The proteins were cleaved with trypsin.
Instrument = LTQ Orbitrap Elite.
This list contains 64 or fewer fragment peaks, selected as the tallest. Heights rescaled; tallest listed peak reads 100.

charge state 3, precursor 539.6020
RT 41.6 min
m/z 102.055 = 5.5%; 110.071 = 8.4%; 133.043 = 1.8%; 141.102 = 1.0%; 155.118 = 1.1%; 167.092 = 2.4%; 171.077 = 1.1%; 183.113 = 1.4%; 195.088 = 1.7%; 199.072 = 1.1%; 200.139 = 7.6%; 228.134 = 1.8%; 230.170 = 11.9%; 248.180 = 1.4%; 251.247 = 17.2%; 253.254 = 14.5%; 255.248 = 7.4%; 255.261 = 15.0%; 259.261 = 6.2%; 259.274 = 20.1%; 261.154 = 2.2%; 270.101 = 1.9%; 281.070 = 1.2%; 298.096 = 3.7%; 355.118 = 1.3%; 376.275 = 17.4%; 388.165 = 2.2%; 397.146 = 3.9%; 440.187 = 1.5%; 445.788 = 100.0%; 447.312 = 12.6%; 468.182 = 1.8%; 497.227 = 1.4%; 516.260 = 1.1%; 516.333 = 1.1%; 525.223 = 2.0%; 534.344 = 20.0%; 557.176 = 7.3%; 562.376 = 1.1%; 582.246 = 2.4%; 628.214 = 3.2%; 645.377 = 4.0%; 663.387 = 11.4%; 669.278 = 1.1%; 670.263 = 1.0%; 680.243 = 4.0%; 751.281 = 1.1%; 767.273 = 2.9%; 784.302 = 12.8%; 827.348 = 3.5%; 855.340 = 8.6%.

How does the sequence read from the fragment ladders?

With m/z 539.6020 and charge 3+, the precursor has a neutral mass of 1615.784 Da.

y series, read from the C-terminus, beginning at water plus a proton (19.018):
y1 376.275: +357.257 = K(+229.16)
y2 447.312: +71.037 = A
y3 534.344: +87.032 = S
y4 663.387: +129.043 = E
Between the last y ion and the whole peptide (MH+): 953.40 = a gap (residues unknown)

Series: b; read from: N-terminus; start: a proton (1.007):
b2 228.134: +227.127 = a gap (could be A + R, or L/I + N, or Q + V, in either order)
b3 388.165: +160.031 = C(+57.02)
b4 525.223: +137.058 = H
b5 582.246: +57.023 = G
b6 669.278: +87.032 = S
b7 784.302: +115.024 = D
b8 855.340: +71.038 = A

b 855.340 plus y 663.387 differs from the neutral mass plus two protons by 99.07 = V

What the steps support is <gap 227.127>C[+57.0215]HGSDAVESAK[+229.1629]; they leave the rest open.

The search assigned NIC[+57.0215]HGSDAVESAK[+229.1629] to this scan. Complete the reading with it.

The gap of 227.127 is NI, calculated 227.127.
Calculated mass 1615.783 Da; observed 1615.784 Da.

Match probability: 99%
Peak assignments: 102.06: imm(E), 110.07: imm(H), 133.04: imm(C(cam)), 200.14: a2, 228.13: b2, 230.17: intact tag, 355.12: internal C[+57.0215]HG, 376.28: y1, 388.17: b3, 397.15: internal HGSD, 447.31: y2, 497.23: a4, 516.33: y3-H2O, 525.22: b4, 534.34: y3, 582.25: b5, 645.38: y4-H2O, 663.39: y4, 669.28: b6, 767.27: b7-NH3, 784.30: b7, 827.35: a8, 855.34: b8